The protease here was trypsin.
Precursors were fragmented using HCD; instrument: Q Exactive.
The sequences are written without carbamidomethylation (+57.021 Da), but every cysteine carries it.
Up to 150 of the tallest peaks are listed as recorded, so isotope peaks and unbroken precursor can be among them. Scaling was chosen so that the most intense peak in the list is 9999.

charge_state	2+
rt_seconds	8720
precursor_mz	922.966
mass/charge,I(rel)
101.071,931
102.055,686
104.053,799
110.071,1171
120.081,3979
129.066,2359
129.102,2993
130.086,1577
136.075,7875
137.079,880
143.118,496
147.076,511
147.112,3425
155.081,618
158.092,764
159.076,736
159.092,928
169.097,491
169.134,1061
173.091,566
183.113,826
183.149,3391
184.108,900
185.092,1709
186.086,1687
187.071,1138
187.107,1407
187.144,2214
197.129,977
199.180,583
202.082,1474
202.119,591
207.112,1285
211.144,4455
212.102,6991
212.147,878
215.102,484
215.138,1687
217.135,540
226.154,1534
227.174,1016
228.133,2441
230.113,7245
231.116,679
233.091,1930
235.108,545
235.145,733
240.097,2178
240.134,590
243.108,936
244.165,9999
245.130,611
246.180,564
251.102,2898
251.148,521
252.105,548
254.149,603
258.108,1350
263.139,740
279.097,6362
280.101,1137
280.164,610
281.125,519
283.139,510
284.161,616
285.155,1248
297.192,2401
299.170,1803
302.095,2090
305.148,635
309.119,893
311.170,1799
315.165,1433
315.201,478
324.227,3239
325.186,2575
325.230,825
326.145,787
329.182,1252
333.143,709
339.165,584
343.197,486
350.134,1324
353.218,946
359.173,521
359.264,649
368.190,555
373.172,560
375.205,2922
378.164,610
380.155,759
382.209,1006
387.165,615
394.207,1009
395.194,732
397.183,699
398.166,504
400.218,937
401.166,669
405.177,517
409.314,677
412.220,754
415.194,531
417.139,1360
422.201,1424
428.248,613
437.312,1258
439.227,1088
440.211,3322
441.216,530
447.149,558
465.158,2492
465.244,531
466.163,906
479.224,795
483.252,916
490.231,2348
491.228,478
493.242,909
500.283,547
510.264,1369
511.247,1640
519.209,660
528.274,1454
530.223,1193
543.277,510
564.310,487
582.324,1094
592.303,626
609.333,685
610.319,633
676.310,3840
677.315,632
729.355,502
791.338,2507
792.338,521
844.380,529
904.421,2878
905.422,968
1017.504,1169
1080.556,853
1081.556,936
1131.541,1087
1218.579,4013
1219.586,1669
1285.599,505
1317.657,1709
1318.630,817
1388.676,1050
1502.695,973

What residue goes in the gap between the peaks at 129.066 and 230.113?
The gap amounts to 101.047; the matching residue is threonine (T) at residue mass 101.048.

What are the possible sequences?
{"GATLNAVSNILDWDMPK": "near certain"}

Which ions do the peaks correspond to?
a2 101.071, immonium M 104.053, b2 129.066, y1-H2O 129.102, y1-NH3 130.086, y1 147.112, immonium W 159.092, a3 202.119, b3-H2O 212.102, y2-H2O 226.154, b3 230.113, b3 M+1 231.116, y2 244.165, int(NAV) 285.155, int(LNA) 299.170, int(TLN-H2O) 311.170, int(SNI) 315.165, a4 315.201, b4-H2O 325.186, int(TLN) 329.182, b4 343.197, y3 375.205, int(ATLN) 400.218, int(LDW) 415.194, int(DWD) 417.139, int(SNIL) 428.248, b5-H2O 439.227, b5-NH3 440.211, b5-NH3 M+1 441.216, y4 490.231, a6 500.283, b6-H2O 510.264, b6-NH3 511.247, b6 528.274, int(LDWD) 530.223, b7-H2O 609.333, b7-NH3 610.319, y5 676.310, y5 M+1 677.315, y6 791.338, y6 M+1 792.338, y7 904.421, y7 M+1 905.422, y8 1017.504, y9 1131.541, y10 1218.579, y10 M+1 1219.586, y11 1317.657, y12 1388.676

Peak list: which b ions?
b2, b3, b4 and b6.

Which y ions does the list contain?
y1, y2, y3, y4, y5, y6, y7, y8, y9, y10, y11 and y12.